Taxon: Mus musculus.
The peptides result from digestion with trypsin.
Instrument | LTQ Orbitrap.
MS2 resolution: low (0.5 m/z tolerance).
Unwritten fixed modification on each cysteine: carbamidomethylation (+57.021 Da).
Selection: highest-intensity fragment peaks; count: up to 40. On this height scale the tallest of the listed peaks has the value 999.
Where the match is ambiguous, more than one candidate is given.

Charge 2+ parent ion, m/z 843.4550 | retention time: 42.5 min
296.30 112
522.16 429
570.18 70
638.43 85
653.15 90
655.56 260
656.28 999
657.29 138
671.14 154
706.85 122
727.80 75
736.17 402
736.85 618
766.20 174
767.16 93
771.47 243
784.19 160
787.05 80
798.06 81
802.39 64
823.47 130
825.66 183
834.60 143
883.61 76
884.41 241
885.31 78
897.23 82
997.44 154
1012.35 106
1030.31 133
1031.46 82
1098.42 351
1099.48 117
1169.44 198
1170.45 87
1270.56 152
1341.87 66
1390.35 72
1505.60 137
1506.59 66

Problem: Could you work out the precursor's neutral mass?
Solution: (m/z − 1.00728) × 2 = 1684.895 Da.

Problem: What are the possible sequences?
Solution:
1. LCAATATILDK[Label:13C(6)]PEDR[Label:13C(6)] - almost certain

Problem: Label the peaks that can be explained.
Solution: 522.16 y4+, 570.18 b6-H2O+, 656.28 y5+, 657.29 y5+ 13C, 671.14 b7-H2O+ or y12++, 706.85 y13++, 771.47 y6+, 784.19 b8-H2O+, 787.05 y14++, 802.39 b8+, 834.60 p-H2O++, 884.41 y7+, 885.31 y7+ 13C, 997.44 y8+, 1012.35 b10-H2O+, 1030.31 b10+, 1031.46 b10+ 13C, 1098.42 y9+, 1099.48 y9+ 13C, 1169.44 y10+, 1170.45 y10+ 13C, 1270.56 y11+, 1505.60 b14+, 1506.59 b14+ 13C

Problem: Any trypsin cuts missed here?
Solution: No site was missed.

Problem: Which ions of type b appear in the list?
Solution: b8, b10 and b14.

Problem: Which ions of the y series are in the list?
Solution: y4, y5, y6, y7, y8, y9, y10, y11, y13 and y14.

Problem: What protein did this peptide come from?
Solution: D-dopachrome decarboxylase (Ddt, O35215), residues 23 to 37.